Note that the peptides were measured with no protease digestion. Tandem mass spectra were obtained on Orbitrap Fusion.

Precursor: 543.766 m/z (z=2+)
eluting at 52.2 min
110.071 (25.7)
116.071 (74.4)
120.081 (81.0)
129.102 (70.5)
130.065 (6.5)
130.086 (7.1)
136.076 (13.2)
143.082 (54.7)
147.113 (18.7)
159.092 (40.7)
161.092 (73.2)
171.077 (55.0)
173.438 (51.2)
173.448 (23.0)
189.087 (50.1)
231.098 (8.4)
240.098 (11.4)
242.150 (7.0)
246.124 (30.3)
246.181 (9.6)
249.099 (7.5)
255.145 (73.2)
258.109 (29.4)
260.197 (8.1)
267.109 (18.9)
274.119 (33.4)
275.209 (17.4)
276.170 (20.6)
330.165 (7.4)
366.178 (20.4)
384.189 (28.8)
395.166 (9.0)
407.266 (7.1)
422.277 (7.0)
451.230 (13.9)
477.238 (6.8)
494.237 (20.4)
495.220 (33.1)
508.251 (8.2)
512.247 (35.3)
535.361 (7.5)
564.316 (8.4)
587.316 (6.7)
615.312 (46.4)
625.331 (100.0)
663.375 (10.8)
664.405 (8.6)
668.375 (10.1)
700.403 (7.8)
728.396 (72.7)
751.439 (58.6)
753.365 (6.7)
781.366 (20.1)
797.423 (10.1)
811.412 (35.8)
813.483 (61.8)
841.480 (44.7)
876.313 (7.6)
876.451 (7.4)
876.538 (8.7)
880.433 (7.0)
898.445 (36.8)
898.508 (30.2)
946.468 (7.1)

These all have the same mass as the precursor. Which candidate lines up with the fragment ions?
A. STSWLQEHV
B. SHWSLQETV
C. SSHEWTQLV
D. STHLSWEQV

A
The b and y ions that match come to 7 for A, 0 for B, 0 for C and 2 for D.

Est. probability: 0.99
Fragment annotation:
255.145 y2
384.189 y3
512.247 y4
625.331 y5
811.412 y6
898.445 y7
189.087 b2
366.178 y3-H2O
494.237 y4-H2O
495.220 y4-NH3
880.433 y7-H2O
171.077 b2-H2O
258.109 b3-H2O
161.092 a2
395.166 int(QEH)
508.251 int(LQEH)
110.071 imm(H)
159.092 imm(W)